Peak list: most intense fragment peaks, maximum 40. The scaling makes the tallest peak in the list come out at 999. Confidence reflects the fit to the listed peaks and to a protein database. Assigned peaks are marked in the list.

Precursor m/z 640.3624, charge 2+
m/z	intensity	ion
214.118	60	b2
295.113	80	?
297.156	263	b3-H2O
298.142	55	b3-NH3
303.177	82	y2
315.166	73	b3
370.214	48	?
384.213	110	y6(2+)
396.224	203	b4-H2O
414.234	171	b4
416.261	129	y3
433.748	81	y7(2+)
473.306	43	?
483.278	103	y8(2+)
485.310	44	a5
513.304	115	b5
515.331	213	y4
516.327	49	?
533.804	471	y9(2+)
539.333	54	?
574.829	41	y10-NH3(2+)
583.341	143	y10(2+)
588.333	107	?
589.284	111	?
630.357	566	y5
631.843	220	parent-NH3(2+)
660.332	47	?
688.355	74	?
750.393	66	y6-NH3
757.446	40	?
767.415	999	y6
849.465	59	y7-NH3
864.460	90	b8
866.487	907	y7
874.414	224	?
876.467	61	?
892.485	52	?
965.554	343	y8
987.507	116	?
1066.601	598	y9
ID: NVTVVHDVLQR (almost certain, 99%)
Modified residues: none
Monoisotopic mass: 1278.7044 Da
Bond coverage: 9 of 10
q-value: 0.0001
Residues whose order the peaks leave open: Q10-R11
Further peaks fit a co-eluting peptide: YMIGEVHYGGR/2 at m/z 641.31, with b2 295.113, y5 589.284, y6 688.355, y8 874.414, y9 987.507

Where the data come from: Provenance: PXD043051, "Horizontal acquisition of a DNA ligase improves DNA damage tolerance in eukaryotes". Biological source: Adineta vaga. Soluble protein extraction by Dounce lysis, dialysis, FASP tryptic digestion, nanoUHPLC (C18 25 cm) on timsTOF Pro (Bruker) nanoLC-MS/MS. Recorded for this sample: material: whole animal soluble protein extract. Proteolysis was carried out with trypsin. The data come from timsTOF Pro.